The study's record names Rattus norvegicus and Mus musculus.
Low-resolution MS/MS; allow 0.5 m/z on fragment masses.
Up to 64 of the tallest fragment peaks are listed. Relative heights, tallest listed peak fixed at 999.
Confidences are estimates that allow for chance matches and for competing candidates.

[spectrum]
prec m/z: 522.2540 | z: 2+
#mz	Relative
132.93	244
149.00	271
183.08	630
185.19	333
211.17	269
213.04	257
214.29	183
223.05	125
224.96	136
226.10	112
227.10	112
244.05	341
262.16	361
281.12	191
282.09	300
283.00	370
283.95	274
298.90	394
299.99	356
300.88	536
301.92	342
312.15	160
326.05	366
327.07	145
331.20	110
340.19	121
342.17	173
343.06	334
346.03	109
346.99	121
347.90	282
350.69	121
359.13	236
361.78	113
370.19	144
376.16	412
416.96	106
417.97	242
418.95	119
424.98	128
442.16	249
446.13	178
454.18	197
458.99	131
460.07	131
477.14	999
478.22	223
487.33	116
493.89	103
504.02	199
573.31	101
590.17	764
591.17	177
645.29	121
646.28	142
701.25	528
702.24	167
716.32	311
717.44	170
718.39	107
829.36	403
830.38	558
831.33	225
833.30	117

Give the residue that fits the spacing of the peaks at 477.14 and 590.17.
Here the gap is 113.03, a match for leucine or isoleucine (L/I) with its residue mass of 113.08.

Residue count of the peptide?
Residues: 9.

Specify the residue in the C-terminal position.
Lysine (K)

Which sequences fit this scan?
1. [-17.0265]-QVDQLTNDK | near certain

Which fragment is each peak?
477.14 [y4]; 590.17 [y5]; 183.08 [a2]; 376.16 [y3]; 326.05 [b3]; 262.16 [y2]; 211.17 [b2]; 359.13 [y3-NH3]; 478.22 [y4 iso1]; 454.18 [b4]; 591.17 [y5 iso1]; 833.30 [y7]